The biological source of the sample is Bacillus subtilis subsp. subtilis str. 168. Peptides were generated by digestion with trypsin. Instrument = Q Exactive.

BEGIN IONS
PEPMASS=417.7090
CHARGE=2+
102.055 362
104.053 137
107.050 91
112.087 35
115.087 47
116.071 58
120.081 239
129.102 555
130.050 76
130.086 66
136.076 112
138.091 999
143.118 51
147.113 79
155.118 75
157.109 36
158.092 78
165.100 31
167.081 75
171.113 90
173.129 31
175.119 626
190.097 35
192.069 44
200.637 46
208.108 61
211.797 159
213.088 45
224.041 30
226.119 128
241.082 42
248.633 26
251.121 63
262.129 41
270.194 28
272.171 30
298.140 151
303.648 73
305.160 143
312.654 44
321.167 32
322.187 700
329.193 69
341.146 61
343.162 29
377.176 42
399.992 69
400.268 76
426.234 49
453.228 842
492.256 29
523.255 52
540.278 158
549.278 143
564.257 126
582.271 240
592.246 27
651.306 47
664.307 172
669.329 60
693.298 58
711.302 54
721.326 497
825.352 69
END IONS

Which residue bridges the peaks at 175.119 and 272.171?
It works out to 97.052, which fits proline (P) (residue mass 97.053).

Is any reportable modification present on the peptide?
Yes. To report: deamidation on N3.

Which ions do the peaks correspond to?
175.12 = y1 +R, 272.17 = y2 +P, 329.19 = y3 +G, 492.26 = y4 +Y, 549.28 = y5 +G, 664.31 = y6 +N(deam), 721.33 = y7 +G, 171.11 = b2 +LG, 343.16 = b4 +N(deam)G, 157.11 = y1-H2O, 158.09 = y1-NH3, 143.12 = a2, 112.09 = immonium R-NH3, 136.08 = immonium Y

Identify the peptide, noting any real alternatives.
{"LGN(deam)GYGPR": "high, 99%"}

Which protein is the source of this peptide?
Fructose-1,6-bisphosphatase class 2 (glpX, Q03224), residues 72 to 79.

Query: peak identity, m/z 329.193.
Assignment for m/z 329.193: y3, i.e. the last 3 residues (GPR), charge 1+.

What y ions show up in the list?
y1, y2, y3, y4, y5, y6 and y7.